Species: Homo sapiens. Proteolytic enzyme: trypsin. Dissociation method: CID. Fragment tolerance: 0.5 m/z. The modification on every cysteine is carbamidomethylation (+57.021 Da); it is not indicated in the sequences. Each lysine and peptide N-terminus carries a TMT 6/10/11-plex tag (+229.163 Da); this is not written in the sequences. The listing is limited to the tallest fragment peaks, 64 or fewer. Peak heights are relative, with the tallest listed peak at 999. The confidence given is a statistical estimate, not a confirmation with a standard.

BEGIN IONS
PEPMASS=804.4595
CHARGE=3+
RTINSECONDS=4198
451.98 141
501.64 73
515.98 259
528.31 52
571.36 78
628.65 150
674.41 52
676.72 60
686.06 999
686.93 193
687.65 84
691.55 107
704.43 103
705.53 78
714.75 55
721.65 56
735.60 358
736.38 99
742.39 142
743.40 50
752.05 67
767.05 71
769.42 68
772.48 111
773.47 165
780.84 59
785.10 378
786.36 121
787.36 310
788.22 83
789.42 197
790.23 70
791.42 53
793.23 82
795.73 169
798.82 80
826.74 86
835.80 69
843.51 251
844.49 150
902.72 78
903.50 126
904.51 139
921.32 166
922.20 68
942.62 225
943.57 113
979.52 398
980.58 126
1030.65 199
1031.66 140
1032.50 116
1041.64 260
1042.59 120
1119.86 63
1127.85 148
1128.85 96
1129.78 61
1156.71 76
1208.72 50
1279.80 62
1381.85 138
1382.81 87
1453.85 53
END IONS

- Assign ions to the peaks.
  * 571.36 = y5
* 742.39 = y7 +GN
* 843.51 = y8 +T
* 942.62 = y9 +V
* 1041.64 = y10 +V
* 1156.71 = y11 +D
* 1381.85 = y13 +PQ
* 691.55 = y13++
* 674.41 = b2 +SK
* 773.47 = b3 +V
* 902.72 = b4 +E
* 451.98 = b4++
* 1030.65 = b5 +Q
* 515.98 = b5++
* 1127.85 = b6 +P
* 628.65 = b7++ +Q
* 686.06 = b8++ +D
* 735.60 = b9++ +V
* 785.10 = b10++ +V
* 835.80 = b11++ +T
* 921.32 = b13++ +GN
* 826.74 = b11-H2O++
* 798.82 = p-H2O+++
* 743.40 = y7 M+1
* 844.49 = y8 M+1
* 943.57 = y9 M+1
* 1031.66 = b5 M+1
* 1042.59 = y10 M+1
* 1128.85 = b6 M+1
* 1382.81 = y13 M+1

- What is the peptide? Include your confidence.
  SKVEQPQDVVTGNPTVVR [0.99]

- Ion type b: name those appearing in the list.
  b2, b3, b4, b5, b6, b7, b8, b9, b10, b11 and b13.

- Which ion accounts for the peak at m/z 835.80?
  The peak at m/z 835.80 comes from b11++, that is, the first 11 residues (SKVEQPQDVVT), charge 2+.

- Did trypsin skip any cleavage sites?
  Missed cleavage count: 1; located after K2.

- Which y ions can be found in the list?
  y5, y7, y8, y9, y10, y11 and y13.